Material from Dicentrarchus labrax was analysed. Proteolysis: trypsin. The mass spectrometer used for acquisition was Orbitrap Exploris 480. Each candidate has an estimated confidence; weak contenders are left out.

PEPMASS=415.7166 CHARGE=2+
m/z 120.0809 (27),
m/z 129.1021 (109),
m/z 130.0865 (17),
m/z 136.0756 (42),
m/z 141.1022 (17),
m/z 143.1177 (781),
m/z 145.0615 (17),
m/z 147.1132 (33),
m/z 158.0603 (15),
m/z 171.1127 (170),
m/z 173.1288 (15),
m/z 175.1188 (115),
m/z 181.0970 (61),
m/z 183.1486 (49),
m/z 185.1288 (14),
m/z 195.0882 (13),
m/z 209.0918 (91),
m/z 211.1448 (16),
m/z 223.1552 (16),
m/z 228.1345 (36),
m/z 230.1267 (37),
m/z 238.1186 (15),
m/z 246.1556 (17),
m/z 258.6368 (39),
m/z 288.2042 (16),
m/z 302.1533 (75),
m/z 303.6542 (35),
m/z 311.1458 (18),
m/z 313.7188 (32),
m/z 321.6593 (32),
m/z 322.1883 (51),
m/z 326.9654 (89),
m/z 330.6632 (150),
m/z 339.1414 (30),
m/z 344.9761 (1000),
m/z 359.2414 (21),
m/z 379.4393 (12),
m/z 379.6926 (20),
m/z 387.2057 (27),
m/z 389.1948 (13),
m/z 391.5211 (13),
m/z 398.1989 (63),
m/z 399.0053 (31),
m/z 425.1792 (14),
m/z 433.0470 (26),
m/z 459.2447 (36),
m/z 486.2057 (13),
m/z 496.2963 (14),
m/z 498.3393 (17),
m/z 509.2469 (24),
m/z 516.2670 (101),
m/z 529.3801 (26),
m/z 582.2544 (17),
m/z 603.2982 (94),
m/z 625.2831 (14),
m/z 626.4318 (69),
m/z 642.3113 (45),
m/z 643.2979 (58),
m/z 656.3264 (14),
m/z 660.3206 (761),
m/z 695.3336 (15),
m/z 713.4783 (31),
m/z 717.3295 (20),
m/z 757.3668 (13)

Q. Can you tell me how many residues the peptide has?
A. A total of 8 residues.

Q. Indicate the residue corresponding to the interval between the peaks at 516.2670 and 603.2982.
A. The peaks are 87.0312 apart, matching serine (S) with residue mass 87.0320.

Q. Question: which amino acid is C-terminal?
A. It is arginine (R).

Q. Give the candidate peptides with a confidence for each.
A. GLGSGHFR
ID confidence: 99%

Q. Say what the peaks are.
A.
120.08  imm. F
143.12  a(2)
145.06  internal GS
171.11  b(2)
175.12  y(1)
195.09  internal GH
228.13  b(3)
258.64  y(4)^2
302.15  y(5)^2
321.66  y(6)-H2O^2
322.19  y(2)
330.66  y(6)^2
339.14  internal GSGH
387.21  y(7)^2
459.24  y(3)
509.25  b(6)
516.27  y(4)
603.30  y(5)
642.31  y(6)-H2O
643.30  y(6)-NH3
660.32  y(6)

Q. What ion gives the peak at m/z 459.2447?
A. mz=459.2447; ion=y(3); description=the last 3 residues (HFR), charge 1+

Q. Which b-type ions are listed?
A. b2, b3 and b6.